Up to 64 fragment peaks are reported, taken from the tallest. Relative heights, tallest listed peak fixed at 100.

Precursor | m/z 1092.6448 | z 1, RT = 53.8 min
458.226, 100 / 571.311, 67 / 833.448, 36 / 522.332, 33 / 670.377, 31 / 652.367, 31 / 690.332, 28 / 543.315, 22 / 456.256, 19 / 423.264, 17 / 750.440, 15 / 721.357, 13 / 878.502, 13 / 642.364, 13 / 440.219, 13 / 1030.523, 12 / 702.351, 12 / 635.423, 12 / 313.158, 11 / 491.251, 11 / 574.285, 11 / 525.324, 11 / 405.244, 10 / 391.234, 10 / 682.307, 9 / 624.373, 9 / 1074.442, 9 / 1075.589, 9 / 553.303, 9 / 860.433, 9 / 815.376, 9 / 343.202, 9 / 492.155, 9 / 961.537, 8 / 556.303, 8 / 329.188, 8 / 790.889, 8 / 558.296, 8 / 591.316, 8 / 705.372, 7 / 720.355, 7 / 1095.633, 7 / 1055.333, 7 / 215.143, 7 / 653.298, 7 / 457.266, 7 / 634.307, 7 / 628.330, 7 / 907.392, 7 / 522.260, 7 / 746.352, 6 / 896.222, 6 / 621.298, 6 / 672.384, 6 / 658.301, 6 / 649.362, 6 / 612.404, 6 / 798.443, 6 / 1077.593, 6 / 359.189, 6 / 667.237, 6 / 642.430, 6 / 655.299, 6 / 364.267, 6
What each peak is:
  458.226 b(4)
  571.311 b(5)
  833.448 b(7)
  522.332 y(4)
  670.377 b(6)
  652.367 b(6)-H2O
  543.315 a(5)
  423.264 y(3)
  750.440 y(6)
  878.502 y(7)
  440.219 b(4)-H2O
  635.423 y(5)
  491.251 internal DIVY
  391.234 internal VYK
  1075.589 parent-NH3
  553.303 b(5)-H2O
  343.202 b(3)
  961.537 b(8)
  215.143 b(2)
Match: TLQDIVYKL [0.99]
Mods: none; Molecular formula: C51H85N11O15; Monoisotopic mass: 1091.6227 Da; Mass error: +13.6 ppm; Share of listed intensity explained: 54%; Neutral mass: 1091.638 Da

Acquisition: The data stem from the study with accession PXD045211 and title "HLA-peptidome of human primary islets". Sample: Homo sapiens. Islets lysed by bead beating in IGEPAL buffer; HLA-I complexes immunoprecipitated with W6/32 beads, peptides acid-eluted, 5 kDa filtered, C18 cleaned; nanoElute Aurora C18 60 min gradient on timsTOF SCP, DDA-PASEF. No digest: the peptides were measured without adding a protease. Instrument: timsTOF SCP.